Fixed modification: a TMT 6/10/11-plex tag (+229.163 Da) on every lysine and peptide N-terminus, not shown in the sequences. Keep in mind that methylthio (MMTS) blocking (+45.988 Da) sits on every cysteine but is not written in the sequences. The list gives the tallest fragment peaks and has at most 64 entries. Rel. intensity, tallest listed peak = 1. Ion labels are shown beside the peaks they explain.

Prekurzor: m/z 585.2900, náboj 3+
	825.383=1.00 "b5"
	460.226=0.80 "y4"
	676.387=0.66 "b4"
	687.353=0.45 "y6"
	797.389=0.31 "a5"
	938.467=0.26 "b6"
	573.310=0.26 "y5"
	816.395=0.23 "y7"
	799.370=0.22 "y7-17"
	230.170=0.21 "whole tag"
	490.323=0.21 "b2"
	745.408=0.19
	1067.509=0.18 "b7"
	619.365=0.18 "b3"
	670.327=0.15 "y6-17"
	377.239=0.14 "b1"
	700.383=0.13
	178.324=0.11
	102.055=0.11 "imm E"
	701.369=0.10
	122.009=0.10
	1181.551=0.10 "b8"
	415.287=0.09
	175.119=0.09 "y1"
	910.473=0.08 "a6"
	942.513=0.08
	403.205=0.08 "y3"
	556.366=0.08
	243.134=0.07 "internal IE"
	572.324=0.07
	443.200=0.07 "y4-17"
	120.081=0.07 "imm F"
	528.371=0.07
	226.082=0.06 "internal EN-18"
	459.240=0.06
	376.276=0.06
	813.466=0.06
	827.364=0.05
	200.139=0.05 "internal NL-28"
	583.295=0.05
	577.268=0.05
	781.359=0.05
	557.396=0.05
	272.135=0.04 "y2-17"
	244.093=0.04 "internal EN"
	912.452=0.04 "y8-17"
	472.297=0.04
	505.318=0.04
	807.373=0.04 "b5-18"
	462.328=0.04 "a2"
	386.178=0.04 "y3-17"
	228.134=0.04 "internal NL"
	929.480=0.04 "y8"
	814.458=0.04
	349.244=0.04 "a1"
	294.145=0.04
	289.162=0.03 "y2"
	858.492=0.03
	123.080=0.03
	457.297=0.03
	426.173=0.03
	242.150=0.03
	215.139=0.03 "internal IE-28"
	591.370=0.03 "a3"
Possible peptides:
- FIEGCLENLGNNR | 0.99
Monoisotopic mass: 1752.8490 Da; Bonds covered: 12 of 12; Organism: Mus musculus; Stretches of unproven order: none

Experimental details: Sample from Mus musculus. Conditions of this sample: strain: C57BL/6J; material: quadriceps muscle; extract: TiO2 phosphopeptide enrichment (acetyl-lysine flow-through); sex: male; mixed groups: young, aged, aged + Corylin, pooled reference. The proteins were cleaved with trypsin. Instrument used: Orbitrap Fusion Lumos.